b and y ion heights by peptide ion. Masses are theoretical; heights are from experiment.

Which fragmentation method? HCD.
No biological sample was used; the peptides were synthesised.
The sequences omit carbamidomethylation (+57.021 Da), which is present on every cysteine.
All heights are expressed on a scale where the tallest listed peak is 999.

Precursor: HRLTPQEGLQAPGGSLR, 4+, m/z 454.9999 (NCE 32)
460.241 : 999 (b8^2);
586.331 : 929 (y6);
293.669 : 799 (y6^2);
489.278 : 779 (y5);
294.167 : 290 (b2);
516.783 : 270 (b9^2);
919.474 : 220 (b8);
508.299 : 210 (b4);
175.119 : 160 (y1);
367.209 : 160 (b6^2);
431.730 : 160 (b7^2);
432.257 : 150 (y4);
580.812 : 140 (b10^2);
657.368 : 100 (y7);
1032.558 : 100 (b9);
733.410 : 70 (b6);
616.331 : 50 (b11^2);
862.453 : 50 (b7);
288.156 : 20 (b7^3);
288.203 : 20 (y2);
329.188 : 20 (y7^2);
375.235 : 20 (y3);
411.223 : 20 (b11^3);
407.251 : 10 (b3)

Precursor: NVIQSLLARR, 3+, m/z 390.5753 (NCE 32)
478.804 : 999 (y8^2);
422.262 : 619 (y7^2);
175.119 : 360 (y1);
358.232 : 220 (y6^2);
715.457 : 170 (y6);
214.119 : 120 (b2);
515.341 : 80 (y4);
528.338 : 80 (y9^2);
402.257 : 50 (y3);
314.716 : 40 (y5^2);
628.425 : 40 (y5);
843.516 : 30 (y7);
258.174 : 20 (y4^2);
331.220 : 20 (y2)

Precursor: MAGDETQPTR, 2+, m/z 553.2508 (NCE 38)
903.417 : 999 (y8);
974.454 : 609 (y9);
373.219 : 420 (y3);
731.368 : 380 (y6);
602.326 : 330 (y5);
203.085 : 250 (b2);
846.395 : 150 (y7);
175.119 : 120 (y1);
501.278 : 100 (y4);
260.106 : 80 (b3);
375.133 : 50 (b4);
276.167 : 20 (y2)